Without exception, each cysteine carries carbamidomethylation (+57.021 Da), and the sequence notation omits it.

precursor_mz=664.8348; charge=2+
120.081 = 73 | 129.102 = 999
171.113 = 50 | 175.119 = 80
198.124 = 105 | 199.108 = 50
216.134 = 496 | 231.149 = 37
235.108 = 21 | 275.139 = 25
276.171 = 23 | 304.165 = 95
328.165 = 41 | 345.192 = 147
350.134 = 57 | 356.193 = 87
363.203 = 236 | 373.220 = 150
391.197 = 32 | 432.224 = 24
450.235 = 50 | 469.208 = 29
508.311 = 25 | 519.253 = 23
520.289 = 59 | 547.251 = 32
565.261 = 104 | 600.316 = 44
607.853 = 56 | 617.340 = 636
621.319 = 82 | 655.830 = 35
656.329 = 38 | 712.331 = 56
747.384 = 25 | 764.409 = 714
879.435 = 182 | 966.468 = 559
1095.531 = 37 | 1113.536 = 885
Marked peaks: y1 +R = 175.119 | y3 +PT = 373.220 | y4 +F = 520.289 | y5 +P = 617.340 | y6 +F = 764.409 | y7 +D = 879.435 | y8 +S = 966.468 | y9 +F = 1113.536 | y10^2 +K = 621.319 | b2 +SK = 216.134 | b3 +F = 363.203 | b4 +S = 450.235 | b5 +D = 565.261 | b6 +F = 712.331 | y3-17 = 356.193 | y5-17 = 600.316 | y6-17 = 747.384 | y9-18 = 1095.531 | b2-18 = 198.124 | b2-17 = 199.108 | b3-18 = 345.192 | b4-18 = 432.224 | b5-18 = 547.251 | prec-18^2 = 655.830 | int(FS) = 235.108 | int(KF) = 276.171 | int(FSD) = 350.134 | immonium F = 120.081 | prec-18^2+i = 656.329
Candidates: {"SKFSDFPFPTR": "99%"}
Theoretical neutral mass: 1327.6561 Da
Error: -0.8 ppm
Order taken from the database: P9-T10

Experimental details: Experimental condition: run type: standard. Spectra were acquired by HCD fragmentation. No biological sample was used; the peptides were synthesised.